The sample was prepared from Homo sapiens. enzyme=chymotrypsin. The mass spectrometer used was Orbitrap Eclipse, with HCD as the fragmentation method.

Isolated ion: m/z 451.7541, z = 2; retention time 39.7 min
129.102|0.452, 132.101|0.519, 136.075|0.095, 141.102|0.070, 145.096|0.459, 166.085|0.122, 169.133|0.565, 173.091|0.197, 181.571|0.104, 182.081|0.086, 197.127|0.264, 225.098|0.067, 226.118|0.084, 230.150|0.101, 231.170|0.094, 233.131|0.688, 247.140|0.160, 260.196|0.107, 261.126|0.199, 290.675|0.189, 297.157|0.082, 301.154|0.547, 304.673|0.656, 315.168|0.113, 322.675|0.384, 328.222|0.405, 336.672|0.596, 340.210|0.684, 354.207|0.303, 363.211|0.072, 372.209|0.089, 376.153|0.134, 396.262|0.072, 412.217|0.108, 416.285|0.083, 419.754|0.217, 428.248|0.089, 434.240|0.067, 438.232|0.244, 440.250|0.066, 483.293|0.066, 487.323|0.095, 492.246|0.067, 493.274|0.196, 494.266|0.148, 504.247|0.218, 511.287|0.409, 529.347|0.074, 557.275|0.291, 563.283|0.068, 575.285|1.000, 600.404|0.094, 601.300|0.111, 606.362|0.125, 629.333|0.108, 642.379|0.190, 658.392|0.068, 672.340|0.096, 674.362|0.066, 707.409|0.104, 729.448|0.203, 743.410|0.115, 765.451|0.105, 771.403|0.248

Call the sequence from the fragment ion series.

Given a precursor m/z of 451.7541 and a charge of 2+, the neutral mass equals 901.494 Da.

In the y series, reading runs from the C-terminus and begins at water plus a proton (19.018):
y1 132.101: +113.083 = L/I
y2 231.170: +99.069 = V
y3 328.222: +97.052 = P
y ion 642.379: +314.157 = a gap, perhaps K + W, or Q + W
Gap from the last y ion to MH+: 260.12 = a gap, perhaps L/I + M(+15.99), or P + Y

b ladder, starting at 1.007 for a proton, read from the N-terminus:
b2 261.126: +260.119 = a gap, perhaps L/I + M(+15.99), or P + Y
b3 376.153: +115.027 = D
b4 504.247: +128.094 = K
b5 575.285: +71.038 = A
b6 672.340: +97.055 = P
b7 771.403: +99.063 = V
What remains between the final b ion and the whole peptide (MH+, less water)? 113.09 = L/I

These singly charged ions give only part of the sequence: {260.119}DKAPVL. Read L as L or I.

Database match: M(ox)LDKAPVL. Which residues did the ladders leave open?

260.119: M(ox)L, 260.119 by calculation
Its calculated mass is 901.494 Da, and the precursor gives 901.494.

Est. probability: 0.99
Ions assigned: y1 = 132.101; y2 = 231.170; y3 = 328.222; y6 = 642.379; b2 = 261.126; b3 = 376.153; b4 = 504.247; b5 = 575.285; b6 = 672.340; b6^2 = 336.672; b7 = 771.403; b2-CH4SO = 197.127; b4-CH4SO = 440.250; b5-CH4SO = 511.287; b5-H2O = 557.275; b7-CH4SO = 707.409; a2 = 233.131; a7 = 743.410; precursor-CH4SO^2 = 419.754; internal DKA = 315.168; internal KAPV = 396.262; internal DKAP = 412.217; internal LDKA = 428.248